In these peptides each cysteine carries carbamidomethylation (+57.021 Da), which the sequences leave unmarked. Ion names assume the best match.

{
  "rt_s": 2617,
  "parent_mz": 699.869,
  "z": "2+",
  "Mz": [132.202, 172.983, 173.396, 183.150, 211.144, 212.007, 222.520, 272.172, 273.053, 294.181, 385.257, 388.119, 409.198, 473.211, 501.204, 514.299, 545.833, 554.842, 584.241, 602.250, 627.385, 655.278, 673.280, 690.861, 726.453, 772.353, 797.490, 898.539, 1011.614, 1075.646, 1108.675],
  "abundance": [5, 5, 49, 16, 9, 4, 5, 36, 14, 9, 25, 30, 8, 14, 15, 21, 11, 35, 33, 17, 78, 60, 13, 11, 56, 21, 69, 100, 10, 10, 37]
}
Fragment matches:
y2: 272.17
y3: 385.26
y4: 514.30
y5: 627.39
y6: 726.45
y7: 797.49
y8: 898.54
y9: 1011.61
y10: 1108.68
y10++: 554.84
b3: 388.12
b4: 501.20
b5: 602.25
b7: 772.35
y10-H2O++: 545.83
b2-H2O: 273.05
b5-H2O: 584.24
b6-H2O: 655.28
a4: 473.21
prec-H2O++: 690.86
internal PI-CO: 183.15
internal PI: 211.14
Putative peptide: [Formyl]-M[Oxidation]DPITAVIEIPR, probability 0.90
Molecular formula: C61H103N15O20S; Theoretical neutral mass: 1397.7225 Da; Explained intensity: 87%; Bonds covered: 9 of 11; Source protein: Inorganic pyrophosphatase (ppa, A0A0D8FST2); Position in protein: 1-12; Taxon: Ferrimicrobium acidiphilum; Residues the ladder does not order: M1-D2, P11-R12

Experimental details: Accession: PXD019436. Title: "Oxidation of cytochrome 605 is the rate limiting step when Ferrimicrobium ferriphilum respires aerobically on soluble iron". Sample organism: Ferrimicrobium acidiphilum DSM 19497. Recorded for this sample: run type: fraction series; strain: DSM 19497; material: cells; fraction: basic reverse phase fraction 10. Enzyme: trypsin. Mass spectrometer: Orbitrap Fusion. Fragmentation method: HCD.